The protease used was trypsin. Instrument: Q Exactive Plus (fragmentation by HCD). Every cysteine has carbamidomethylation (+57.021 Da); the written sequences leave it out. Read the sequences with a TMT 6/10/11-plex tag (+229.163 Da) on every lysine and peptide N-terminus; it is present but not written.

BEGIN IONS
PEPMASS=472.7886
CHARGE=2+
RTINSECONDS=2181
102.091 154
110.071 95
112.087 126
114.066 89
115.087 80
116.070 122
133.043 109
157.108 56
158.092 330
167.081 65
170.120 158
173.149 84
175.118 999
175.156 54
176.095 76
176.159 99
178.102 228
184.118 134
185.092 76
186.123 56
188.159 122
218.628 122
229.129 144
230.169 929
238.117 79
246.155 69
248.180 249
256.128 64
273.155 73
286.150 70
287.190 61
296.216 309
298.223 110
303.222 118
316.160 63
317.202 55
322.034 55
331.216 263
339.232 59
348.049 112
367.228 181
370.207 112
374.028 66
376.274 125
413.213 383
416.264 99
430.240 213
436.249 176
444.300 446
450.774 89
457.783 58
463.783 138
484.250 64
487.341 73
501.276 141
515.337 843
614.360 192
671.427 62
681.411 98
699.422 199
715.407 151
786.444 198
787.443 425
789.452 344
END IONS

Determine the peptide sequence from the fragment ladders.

The neutral mass of the precursor (m/z 472.7886, 2+) is 943.563 Da.

y ions in order from the C-terminus, measured from water plus a proton (19.018):
y1 175.118: +156.100 = R
y2 246.155: +71.037 = A
y4 430.240: +184.085 = a gap that could be P + S
y5 501.276: +71.036 = A
y6 614.360: +113.084 = L/I
Interval from the last y ion to the full peptide (MH+): 330.21 = T with the terminal +229.16

b ions, from the N-terminus, starting at a proton (1.007):
b1 331.216: +330.209 = T with the terminal +229.16
b2 444.300: +113.084 = L/I
b3 515.337: +71.037 = A
b5 699.422: +184.085 = a gap that could be P + S
Remaining mass between the last b ion and MH+ - H2O: 227.14 = a gap that could be A + R, or L/I + N, or Q + V

The steps fix TLA[184.085 Da]AR, where a mass stands for residues that they leave open. Any L could be I.

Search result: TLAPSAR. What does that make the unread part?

- PS: calculated 184.085, observed 184.085
Its calculated mass is 943.565 Da, and the precursor gives 943.563.

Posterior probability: 99%
Peak identities: 175.118: y1; 246.155: y2; 430.240: y4; 501.276: y5; 614.360: y6; 331.216: b1; 444.300: b2; 515.337: b3; 699.422: b5; 157.108: y1-H2O; 158.092: y1-NH3; 229.129: y2-NH3; 316.160: y3-NH3; 413.213: y4-NH3; 484.250: y5-NH3; 681.411: b5-H2O; 303.222: a1; 487.341: a3; 671.427: a5; 463.783: p-H2O^2; 167.081: internal PS-H2O; 185.092: internal PS; 238.117: internal APS-H2O; 256.128: internal APS; 112.087: imm R-NH3; 230.169: intact tag